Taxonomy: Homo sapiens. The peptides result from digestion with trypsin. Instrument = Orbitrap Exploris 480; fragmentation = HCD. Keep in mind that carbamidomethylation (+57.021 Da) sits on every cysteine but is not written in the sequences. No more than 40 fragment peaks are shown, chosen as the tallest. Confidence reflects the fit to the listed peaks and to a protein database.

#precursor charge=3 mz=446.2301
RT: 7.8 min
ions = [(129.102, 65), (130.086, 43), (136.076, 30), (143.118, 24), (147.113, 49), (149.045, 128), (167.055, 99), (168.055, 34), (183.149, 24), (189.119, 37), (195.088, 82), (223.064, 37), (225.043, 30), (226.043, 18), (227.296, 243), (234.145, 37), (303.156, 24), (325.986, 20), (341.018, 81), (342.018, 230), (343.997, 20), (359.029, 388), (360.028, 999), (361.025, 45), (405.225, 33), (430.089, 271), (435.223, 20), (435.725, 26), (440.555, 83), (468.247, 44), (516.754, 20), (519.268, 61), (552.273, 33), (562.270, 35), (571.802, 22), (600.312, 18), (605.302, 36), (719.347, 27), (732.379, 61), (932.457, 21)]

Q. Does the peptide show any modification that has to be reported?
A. No modification to report.

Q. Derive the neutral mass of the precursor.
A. 1335.668 Da, calculated as (m/z − 1.00728) × 3.

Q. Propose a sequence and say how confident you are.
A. HGPINVNHYASK
Conf.: 0.99
Also possible: n/a

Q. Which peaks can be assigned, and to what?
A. prec-NH3^3 440.56 | b2 195.09 | y1-H2O 129.10 | b7 732.38 | b5 519.27 | y1 147.11 | y4 468.25 | y1-NH3 130.09 | y2 234.15 | y5 605.30 | b10^2 552.27 | b4 405.23 | immonium Y 136.08 | y6 719.35 | y5^2 303.16 | y10^2 571.80 | y8 932.46 | b8^2 435.22 | b9^2 516.75 | y11^2 600.31

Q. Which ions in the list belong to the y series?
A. y1, y2, y4, y5, y6, y8, y10 and y11.